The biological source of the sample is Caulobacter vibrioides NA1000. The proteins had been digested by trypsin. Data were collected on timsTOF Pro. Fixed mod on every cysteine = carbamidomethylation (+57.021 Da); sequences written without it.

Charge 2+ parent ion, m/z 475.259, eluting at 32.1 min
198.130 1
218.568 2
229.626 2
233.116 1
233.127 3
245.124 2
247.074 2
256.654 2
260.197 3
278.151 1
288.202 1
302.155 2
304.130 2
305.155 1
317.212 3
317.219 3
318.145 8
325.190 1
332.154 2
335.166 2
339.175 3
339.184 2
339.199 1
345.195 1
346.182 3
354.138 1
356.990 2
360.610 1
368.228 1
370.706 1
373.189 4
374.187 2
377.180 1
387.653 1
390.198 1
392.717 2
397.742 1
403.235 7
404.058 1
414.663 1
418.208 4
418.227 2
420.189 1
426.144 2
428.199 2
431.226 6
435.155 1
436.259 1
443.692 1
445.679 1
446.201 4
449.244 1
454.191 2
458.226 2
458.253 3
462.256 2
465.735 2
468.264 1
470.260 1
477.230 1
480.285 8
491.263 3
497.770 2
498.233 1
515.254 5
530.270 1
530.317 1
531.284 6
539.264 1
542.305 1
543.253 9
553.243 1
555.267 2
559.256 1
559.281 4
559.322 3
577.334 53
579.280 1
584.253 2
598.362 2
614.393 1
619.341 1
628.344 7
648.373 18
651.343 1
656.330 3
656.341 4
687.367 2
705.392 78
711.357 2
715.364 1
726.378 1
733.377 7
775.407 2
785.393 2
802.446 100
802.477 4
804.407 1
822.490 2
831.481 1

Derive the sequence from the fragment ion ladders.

The precursor at m/z 475.259, charge 2+, has a neutral mass of 948.503 Da.

y ladder as read from the C-terminus, with water plus a proton (19.018) as the base:
y2 260.197: +241.179 = a mass that would fit K + L/I
y3 317.219: +57.022 = G
y4 480.285: +163.066 = Y
y5 577.334: +97.049 = P
y6 648.373: +71.039 = A
y7 705.392: +57.019 = G
y8 802.446: +97.054 = P
Gap between the last y ion and the whole peptide (MH+): 147.06 = F

Result: FPGAPYG<241.179>, incomplete where a mass is shown.

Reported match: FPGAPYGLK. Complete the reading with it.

The gap of 241.179 is LK, calculated 241.179.
Its calculated mass is 948.507 Da, and the precursor gives 948.503.

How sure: secure
Interpreted peaks:
802.446: y8
705.392: y7
577.334: y5
648.373: y6
543.253: PGAPYG internal
318.145: PYG internal
480.285: y4
373.189: b4
260.197: y2
317.219: y3
785.393: b8-H2O
345.195: a4